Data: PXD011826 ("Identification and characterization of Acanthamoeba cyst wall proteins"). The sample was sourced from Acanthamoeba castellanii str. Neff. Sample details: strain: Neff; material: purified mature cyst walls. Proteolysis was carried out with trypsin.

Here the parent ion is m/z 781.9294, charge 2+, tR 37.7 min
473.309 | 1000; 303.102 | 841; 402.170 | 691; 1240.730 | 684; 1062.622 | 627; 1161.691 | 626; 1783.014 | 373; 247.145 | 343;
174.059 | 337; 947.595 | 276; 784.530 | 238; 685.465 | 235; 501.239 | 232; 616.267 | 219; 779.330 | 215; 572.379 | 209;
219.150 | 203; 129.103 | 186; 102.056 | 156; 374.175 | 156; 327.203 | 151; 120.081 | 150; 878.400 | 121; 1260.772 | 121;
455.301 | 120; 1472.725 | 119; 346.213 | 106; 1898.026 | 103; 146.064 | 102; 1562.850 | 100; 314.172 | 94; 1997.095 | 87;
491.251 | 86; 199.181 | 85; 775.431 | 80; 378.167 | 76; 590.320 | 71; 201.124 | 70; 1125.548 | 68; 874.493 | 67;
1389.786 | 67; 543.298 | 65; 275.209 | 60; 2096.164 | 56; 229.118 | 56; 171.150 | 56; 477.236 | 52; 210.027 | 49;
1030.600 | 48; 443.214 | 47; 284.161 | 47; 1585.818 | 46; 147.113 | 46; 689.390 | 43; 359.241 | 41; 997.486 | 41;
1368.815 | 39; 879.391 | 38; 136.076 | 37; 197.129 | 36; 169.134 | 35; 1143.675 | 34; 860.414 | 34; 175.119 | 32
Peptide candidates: {"(ac)-MEVVDYVLVPTKK": 0.99}
Mods: acetylation on the N-terminus
Molecular formula: C72H119N15O21S
Calculated mass: 1561.8426 Da
Mass error: +1.1 ppm
Matched intensity: 69%
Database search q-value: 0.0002
From protein: Protein translocase SEC61 complex gamma subunit, archaeal and eukaryotic, putative (ACA1_089230, L8GUK8)
Fragment assignments:
* 102.056 = Imm-E
* 129.103 = y1-H2O
* 136.076 = Imm-Y
* 146.064 = a1
* 147.113 = y1
* 169.134 = internal-VP-CO
* 174.059 = b1
* 197.129 = internal-VP
* 201.124 = internal-EV-CO
* 229.118 = internal-EV
* 275.209 = y2
* 303.102 = b2
* 314.172 = internal-VVD
* 327.203 = internal-PTK
* 374.175 = a3
* 378.167 = internal-VDY
* 402.170 = b3
* 443.214 = internal-EVVD
* 455.301 = y4-H2O
* 473.309 = y4
* 477.236 = internal-VVDY
* 491.251 = internal-DYVL
* 501.239 = b4
* 572.379 = y5
* 616.267 = b5
* 685.465 = y6
* 779.330 = b6
* 784.530 = y7
* 878.400 = b7
* 947.595 = y8
* 1062.622 = y9
* 1143.675 = y10-H2O
* 1161.691 = y10
* 1562.850 = precursor
Another precursor seems to contribute: VFVVDPVSMKPLGVVSLTDIAR [z=3] - y1 175.119, b2 247.145, b3 346.213, y3 359.241, y7 775.431, y12 1240.730, y17 1783.014